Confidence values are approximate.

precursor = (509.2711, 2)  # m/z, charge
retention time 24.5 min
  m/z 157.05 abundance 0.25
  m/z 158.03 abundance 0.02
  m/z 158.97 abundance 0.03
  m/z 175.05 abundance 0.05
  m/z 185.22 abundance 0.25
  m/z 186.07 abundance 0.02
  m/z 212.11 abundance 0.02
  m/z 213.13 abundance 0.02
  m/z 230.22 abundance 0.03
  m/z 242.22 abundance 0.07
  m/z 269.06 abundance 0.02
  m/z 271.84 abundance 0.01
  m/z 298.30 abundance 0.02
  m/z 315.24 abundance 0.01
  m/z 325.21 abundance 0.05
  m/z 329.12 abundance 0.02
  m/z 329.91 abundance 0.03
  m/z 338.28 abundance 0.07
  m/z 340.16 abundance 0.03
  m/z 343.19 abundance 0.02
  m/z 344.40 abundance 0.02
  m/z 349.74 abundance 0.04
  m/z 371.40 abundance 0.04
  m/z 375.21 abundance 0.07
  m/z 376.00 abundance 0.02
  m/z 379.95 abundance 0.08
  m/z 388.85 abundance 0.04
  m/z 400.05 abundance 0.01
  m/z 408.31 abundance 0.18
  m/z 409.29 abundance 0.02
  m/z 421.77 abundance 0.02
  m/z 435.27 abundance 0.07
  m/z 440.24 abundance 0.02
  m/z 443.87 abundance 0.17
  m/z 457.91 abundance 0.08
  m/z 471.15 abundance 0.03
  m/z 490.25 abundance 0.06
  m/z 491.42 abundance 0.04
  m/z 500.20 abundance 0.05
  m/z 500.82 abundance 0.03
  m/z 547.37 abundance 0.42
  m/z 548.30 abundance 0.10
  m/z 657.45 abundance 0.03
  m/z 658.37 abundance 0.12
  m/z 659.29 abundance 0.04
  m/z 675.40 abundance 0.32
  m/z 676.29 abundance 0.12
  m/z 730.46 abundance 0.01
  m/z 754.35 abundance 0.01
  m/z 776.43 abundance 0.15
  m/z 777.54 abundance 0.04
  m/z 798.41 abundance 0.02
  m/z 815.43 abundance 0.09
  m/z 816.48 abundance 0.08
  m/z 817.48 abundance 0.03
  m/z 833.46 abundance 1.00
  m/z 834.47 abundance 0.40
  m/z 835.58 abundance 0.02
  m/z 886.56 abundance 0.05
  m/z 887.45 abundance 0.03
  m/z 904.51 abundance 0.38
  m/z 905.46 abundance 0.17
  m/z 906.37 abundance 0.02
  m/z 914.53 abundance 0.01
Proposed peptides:
  LAGTQGDSLR: confident
PTMs: none
Monoisotopic mass: 1016.5251 Da
Precursor mass error: +2.5 ppm
Bonds covered: 8 of 9
Measured neutral mass: 1016.528 Da
Order not shown by the fragments: S8-L9
Annotation:
mz,ion
157.05,a2 or y1-H2O
175.05,y1
185.22,b2
242.22,b3
325.21,b4-H2O
338.28,y6(2+)
343.19,b4
375.21,y3
388.85,y7(2+)
408.31,y8-H2O(2+)
443.87,y9-H2O(2+)
490.25,y4
547.37,y5
548.30,y5 isotope
657.45,y6-H2O
658.37,y6-NH3
659.29,y6-NH3 isotope
675.40,y6
676.29,y6 isotope
776.43,y7
777.54,y7 isotope
815.43,y8-H2O
833.46,y8
834.47,y8 isotope
886.56,y9-H2O
904.51,y9
905.46,y9 isotope

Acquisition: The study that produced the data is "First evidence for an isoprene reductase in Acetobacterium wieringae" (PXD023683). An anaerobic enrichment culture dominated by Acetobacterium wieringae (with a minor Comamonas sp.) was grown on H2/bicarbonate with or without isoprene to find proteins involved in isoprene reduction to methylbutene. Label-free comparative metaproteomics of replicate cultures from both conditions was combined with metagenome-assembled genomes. Sample details: organism: enrichment culture (Acetobacterium wieringae and Comamonas sp.); material: cells; medium: H2/bicarbonate minimal medium; treatment: isoprene; time: 10 days. Digest: trypsin. Peptides were fragmented with HCD and the spectra were recorded on Orbitrap Fusion Lumos. Low-resolution MS/MS; allow 0.5 m/z on fragment masses.